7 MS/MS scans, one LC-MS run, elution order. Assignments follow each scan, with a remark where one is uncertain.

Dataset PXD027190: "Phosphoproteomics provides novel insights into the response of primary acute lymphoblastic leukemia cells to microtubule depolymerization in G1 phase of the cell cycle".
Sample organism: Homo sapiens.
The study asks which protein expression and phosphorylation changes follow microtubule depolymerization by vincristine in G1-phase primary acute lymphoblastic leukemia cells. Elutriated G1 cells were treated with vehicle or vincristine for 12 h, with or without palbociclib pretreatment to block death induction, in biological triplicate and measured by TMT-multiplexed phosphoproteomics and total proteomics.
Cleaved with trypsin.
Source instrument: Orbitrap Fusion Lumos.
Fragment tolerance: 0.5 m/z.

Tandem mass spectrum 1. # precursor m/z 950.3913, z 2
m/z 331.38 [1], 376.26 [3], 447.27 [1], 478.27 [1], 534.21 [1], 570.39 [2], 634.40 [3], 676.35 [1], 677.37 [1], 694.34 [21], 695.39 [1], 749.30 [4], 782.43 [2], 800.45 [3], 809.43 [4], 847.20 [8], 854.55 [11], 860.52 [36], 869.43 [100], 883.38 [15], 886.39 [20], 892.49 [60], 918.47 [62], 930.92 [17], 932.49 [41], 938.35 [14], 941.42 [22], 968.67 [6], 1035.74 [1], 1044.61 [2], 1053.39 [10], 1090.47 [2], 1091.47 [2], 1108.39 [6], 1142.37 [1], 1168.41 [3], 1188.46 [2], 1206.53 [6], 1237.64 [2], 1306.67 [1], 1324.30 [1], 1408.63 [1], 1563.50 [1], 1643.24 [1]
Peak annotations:
376.26 y_1 +K[+229.1629]
447.27 y_2 +A
694.34 y_4 +C[+57.0215]S
809.43 y_5 +D
938.35 y_6 +E
1053.39 y_7 +D
1168.41 y_8 +D
478.27 b_2 +[+229.1629]-TM[+15.9949]
847.20 b_5 +SS[+79.9663]D
1091.47 b_7 +DE
1206.53 b_8 +D
1237.64 y_9-98
634.40 b_4-98
749.30 b_5-98
1108.39 b_8-98
941.42 p-18^2
695.39 y_4+i
Proposed sequence: [+229.1629]-TM[+15.9949]SS[+79.9663]DDEDC[+57.0215]SAK[+229.1629] [toss-up, 55%] or [+229.1629]-TM[+15.9949]S[+79.9663]SDDEDC[+57.0215]SAK[+229.1629] [toss-up, 40%]
Neutral mass: 1898.768 Da

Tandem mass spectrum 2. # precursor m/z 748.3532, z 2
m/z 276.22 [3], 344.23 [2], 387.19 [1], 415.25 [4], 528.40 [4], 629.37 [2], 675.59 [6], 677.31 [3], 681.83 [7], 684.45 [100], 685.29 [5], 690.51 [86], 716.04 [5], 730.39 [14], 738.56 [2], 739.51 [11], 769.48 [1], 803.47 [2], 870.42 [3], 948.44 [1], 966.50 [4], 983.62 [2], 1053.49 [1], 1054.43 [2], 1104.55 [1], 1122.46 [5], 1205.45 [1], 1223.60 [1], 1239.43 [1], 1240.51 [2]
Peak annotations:
276.22 y_2 +TR
344.23 b_1 +[+229.1629]-N
415.25 b_2 +A
528.40 b_3 +I
629.37 b_4 +T
803.47 b_6 +SS
966.50 b_7 +Y
1053.49 b_8 +S
769.48 y_7-98
870.42 y_8-98
983.62 y_9-98
1054.43 y_10-98
1122.46 b_9-98
1223.60 b_10-98
739.51 p-18^2
Proposed sequence: [+229.1629]-NAITSSYSS[+79.9663]TR [very likely, 90%] or [+229.1629]-NAITSSYS[+79.9663]STR [long shot, 5%]
Bond coverage: 8 of 10
Neutral mass: 1494.692 Da

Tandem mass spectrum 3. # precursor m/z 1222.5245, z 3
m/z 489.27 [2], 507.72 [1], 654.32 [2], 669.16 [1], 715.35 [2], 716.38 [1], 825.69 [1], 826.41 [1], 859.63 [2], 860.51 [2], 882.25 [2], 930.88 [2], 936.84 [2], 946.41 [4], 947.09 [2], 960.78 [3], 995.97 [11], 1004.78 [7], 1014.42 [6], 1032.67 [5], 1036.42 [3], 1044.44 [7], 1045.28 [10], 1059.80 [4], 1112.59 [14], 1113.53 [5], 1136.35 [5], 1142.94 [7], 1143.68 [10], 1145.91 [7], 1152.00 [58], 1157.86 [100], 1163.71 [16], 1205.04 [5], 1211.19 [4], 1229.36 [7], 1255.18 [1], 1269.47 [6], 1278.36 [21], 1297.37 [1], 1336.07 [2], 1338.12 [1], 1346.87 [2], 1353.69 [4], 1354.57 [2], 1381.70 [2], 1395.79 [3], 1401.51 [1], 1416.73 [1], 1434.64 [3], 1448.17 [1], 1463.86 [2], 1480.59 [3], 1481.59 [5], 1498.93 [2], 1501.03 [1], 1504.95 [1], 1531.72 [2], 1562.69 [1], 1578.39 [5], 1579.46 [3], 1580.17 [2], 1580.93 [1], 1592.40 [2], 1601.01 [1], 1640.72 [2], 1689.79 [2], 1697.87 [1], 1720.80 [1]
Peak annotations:
489.27 y_4
1481.59 y_13
1112.59 b_7
1434.64 b_10 +GQH
1157.86 b_18^2
1353.69 b_21^2 +S[+79.9663]PQ
1480.59 y_14-98
1136.35 y_21-98^2
1014.42 b_7-98
946.41 b_15-98^2
995.97 b_16-98^2
1113.53 b_7+i
Proposed sequence: [+229.1629]-RS[+79.9663]SEEVDGQHPAQEEVPES[+79.9663]PQTSGPEAENR [toss-up, 45%] or [+229.1629]-RSS[+79.9663]EEVDGQHPAQEEVPES[+79.9663]PQTSGPEAENR [toss-up, 45%]
Neutral mass: 3664.552 Da

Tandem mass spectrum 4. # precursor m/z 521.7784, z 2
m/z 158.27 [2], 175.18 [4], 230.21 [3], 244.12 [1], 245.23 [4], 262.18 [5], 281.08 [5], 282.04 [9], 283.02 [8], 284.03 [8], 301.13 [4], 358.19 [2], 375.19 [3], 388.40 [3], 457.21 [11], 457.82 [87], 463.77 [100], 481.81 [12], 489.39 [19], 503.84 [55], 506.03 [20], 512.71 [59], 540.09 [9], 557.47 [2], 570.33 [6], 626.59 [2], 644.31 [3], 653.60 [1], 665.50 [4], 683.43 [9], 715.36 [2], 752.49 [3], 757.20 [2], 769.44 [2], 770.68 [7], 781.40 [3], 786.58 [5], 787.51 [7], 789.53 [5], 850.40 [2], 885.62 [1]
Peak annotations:
175.18 y_1 +R
262.18 y_2 +S
375.19 y_3 +L
301.13 b_1 +[+229.1629]-A
388.40 b_2 +S
781.40 b_5 +S[+79.9663]LL
244.12 y_2-18
557.47 y_5-98
644.31 y_6-98
457.21 b_3-98
570.33 b_4-98
683.43 b_5-98
770.68 b_6-98
850.40 b_6-18
512.71 p-18^2
Proposed sequence: [+229.1629]-ASS[+79.9663]LLSR [very likely, 95%] or [+229.1629]-AS[+79.9663]SLLSR [long shot, 5%]
Bond coverage: 5 of 6
Neutral mass: 1041.542 Da

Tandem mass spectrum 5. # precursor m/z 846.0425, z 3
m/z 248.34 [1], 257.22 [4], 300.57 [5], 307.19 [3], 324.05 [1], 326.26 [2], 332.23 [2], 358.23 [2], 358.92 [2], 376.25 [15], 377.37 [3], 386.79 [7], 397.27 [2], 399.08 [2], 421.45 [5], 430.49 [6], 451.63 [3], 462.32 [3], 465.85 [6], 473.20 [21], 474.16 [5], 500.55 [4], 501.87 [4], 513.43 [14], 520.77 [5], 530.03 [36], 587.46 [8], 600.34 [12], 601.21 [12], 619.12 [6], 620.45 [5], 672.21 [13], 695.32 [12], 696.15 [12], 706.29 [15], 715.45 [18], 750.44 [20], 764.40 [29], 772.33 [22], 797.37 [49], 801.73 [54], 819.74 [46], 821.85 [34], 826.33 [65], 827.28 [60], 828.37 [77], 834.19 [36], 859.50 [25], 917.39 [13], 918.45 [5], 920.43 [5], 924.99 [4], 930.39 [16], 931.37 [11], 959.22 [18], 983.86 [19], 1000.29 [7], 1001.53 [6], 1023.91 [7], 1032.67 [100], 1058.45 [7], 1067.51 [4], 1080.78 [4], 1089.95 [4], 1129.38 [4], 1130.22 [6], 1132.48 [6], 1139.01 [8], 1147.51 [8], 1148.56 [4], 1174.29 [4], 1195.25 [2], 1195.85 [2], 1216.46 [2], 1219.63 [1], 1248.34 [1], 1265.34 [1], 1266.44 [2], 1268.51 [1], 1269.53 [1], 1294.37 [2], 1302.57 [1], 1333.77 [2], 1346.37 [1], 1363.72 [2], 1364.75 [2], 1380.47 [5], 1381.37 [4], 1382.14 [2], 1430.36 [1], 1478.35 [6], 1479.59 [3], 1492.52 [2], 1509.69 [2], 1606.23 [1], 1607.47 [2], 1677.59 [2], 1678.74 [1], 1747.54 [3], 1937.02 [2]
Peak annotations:
376.25 y_1 +K[+229.1629]
513.43 y_2 +H
257.22 y_2^2
600.34 y_3 +S
715.45 y_4 +D
772.33 y_5 +G
386.79 y_5^2
859.50 y_6 +S
430.49 y_6^2
930.39 y_7 +A
465.85 y_7^2
1058.45 y_9 +GA
530.03 y_9^2
587.46 y_10^2 +D
1302.57 y_11 +E
695.32 y_12^2 +S
397.27 b_1 +[+229.1629]-S[+79.9663]
917.39 b_5
1147.51 b_7 +TE
1363.72 b_9 +SE
1677.59 b_13
520.77 y_9-18^2
462.32 b_2-98
672.21 b_3-17
706.29 b_4-98
920.43 b_6-98
1129.38 b_7-18
1216.46 b_8-18
1380.47 b_10-98
834.19 b_14-98^2
377.37 y_1+i
918.45 b_5+i
931.37 y_7+i
1148.56 b_7+i
1364.75 b_9+i
1381.37 b_10-98+i
1678.74 b_13+i
Proposed sequence: [+229.1629]-S[+79.9663]YEDLTESEDGAASGDSHK[+229.1629] [near certain, 98%]
Bond coverage: 13 of 18
Neutral mass: 2535.106 Da

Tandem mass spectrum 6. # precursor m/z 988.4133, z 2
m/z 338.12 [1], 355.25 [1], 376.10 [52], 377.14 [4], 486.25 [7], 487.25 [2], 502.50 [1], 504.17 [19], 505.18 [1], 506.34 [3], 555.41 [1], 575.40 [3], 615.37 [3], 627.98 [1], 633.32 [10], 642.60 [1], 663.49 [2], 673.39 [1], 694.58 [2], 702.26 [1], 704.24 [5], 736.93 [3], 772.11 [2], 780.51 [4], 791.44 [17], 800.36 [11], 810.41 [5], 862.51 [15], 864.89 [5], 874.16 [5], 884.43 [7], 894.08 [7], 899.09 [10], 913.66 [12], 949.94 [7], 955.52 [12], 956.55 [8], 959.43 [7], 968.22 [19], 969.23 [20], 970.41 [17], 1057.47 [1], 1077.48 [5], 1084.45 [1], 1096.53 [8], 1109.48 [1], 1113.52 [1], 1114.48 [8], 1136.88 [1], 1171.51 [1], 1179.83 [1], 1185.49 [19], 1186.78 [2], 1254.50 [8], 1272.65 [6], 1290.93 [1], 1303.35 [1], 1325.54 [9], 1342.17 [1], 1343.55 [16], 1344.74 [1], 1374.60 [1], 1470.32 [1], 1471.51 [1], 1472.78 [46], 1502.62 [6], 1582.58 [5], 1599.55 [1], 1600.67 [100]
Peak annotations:
376.10 y_3 +PEM
504.17 y_4 +Q
633.32 y_5 +E
704.24 y_6 +A
791.44 y_7 +S
862.51 y_8 +A
1077.48 y_10 +SQ
506.34 b_2 +[+229.1629]-FE
899.09 b_5 +S[+79.9663]PE
1114.48 b_7 +SQ
1185.49 b_8 +A
1272.65 b_9 +S
1343.55 b_10 +A
1472.78 b_11 +E
1600.67 b_12 +Q
486.25 y_4-18
615.37 y_5-18
575.40 b_3-98
968.22 b_6-18
1096.53 b_7-18
1254.50 b_9-18
1325.54 b_10-18
1374.60 b_11-98
1502.62 b_12-98
505.18 y_4+i
1344.74 b_10+i
Proposed sequence: [+229.1629]-FES[+79.9663]PESQASAEQPEM [near certain, 99%]
Bond coverage: 8 of 14
Neutral mass: 1974.812 Da

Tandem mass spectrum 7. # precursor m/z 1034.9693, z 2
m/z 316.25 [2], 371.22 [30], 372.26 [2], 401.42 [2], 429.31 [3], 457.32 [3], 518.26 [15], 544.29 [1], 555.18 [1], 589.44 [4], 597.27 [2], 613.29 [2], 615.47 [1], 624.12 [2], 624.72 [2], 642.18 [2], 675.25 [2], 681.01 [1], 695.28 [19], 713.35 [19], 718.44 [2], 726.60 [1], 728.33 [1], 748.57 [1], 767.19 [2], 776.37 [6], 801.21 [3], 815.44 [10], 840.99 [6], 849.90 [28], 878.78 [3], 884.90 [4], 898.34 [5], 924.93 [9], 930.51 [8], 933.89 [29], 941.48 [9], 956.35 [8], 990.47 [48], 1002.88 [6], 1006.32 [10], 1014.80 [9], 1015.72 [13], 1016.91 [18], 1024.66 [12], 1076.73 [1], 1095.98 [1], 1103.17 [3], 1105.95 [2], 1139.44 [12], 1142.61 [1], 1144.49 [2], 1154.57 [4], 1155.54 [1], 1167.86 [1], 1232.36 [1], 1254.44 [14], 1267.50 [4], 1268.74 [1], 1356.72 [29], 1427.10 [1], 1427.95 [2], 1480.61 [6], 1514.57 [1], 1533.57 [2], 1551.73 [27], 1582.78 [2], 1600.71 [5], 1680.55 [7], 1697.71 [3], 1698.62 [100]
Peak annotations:
371.22 y_4
518.26 y_5 +F
589.44 y_6 +A
718.44 y_7 +E
815.44 y_8 +P
930.51 y_9 +D
1356.72 y_13
642.18 b_4
713.35 b_5 +A
1024.66 b_8 +PDV
1139.44 b_9 +D
1254.44 b_10 +D
1480.61 b_12 +PE
1551.73 b_13 +A
1698.62 b_14 +F
457.32 b_3-98
544.29 b_4-98
615.47 b_5-98
695.28 b_5-18
1006.32 b_8-18
1600.71 b_14-98
1680.55 b_14-18
1697.71 b_15-98
372.26 y_4+i
Proposed sequence: [+229.1629]-SS[+79.9663]ASAPDVDDPEAFPALA [likely, 65%] or [+229.1629]-S[+79.9663]SASAPDVDDPEAFPALA [long shot, 30%]
Neutral mass: 2067.924 Da